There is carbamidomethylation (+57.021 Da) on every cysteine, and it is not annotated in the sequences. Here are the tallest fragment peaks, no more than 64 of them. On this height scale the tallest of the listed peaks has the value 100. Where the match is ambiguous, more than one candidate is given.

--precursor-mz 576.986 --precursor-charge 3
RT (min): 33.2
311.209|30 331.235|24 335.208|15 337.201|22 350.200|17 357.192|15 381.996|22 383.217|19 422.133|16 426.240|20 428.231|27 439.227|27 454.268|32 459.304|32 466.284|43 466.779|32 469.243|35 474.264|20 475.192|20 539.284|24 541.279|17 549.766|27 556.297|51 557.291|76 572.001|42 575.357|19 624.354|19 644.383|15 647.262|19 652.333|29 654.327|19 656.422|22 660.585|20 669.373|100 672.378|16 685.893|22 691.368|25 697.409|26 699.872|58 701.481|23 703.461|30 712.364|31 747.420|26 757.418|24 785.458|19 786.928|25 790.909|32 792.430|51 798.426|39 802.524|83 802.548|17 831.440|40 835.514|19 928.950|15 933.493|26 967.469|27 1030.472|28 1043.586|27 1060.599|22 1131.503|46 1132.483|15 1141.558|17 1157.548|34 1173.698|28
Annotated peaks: 331.24 y3, 802.52 y7, 466.28 y8++, 1060.60 y9, 1173.70 y10, 786.93 y14++, 357.19 b3, 428.23 b4, 556.30 b5, 669.37 b6, 798.43 b7, 1157.55 b10, 699.87 b12++, 1043.59 y9-NH3, 652.33 b6-NH3, 691.37 b12-NH3++, 747.42 b13-H2O++
Proposed peptides:
1) RAEAQLEETEKLLAK (confidence 99%)
Modifications: none
Elemental formula: C74H129N21O26
Theoretical neutral mass: 1727.9418 Da
Bonds covered: 9 of 14
Residues the ladder does not order: A2-E3, T9-E10, K11-L12, L13-K15

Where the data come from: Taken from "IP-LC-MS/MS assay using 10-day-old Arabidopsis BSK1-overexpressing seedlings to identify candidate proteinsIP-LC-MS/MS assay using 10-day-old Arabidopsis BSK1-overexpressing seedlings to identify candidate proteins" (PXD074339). Derived from Arabidopsis thaliana. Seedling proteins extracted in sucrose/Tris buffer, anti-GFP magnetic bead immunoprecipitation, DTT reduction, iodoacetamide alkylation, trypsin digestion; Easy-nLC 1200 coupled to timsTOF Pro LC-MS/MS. Cleavage enzyme: trypsin. These are CID spectra acquired on timsTOF Pro.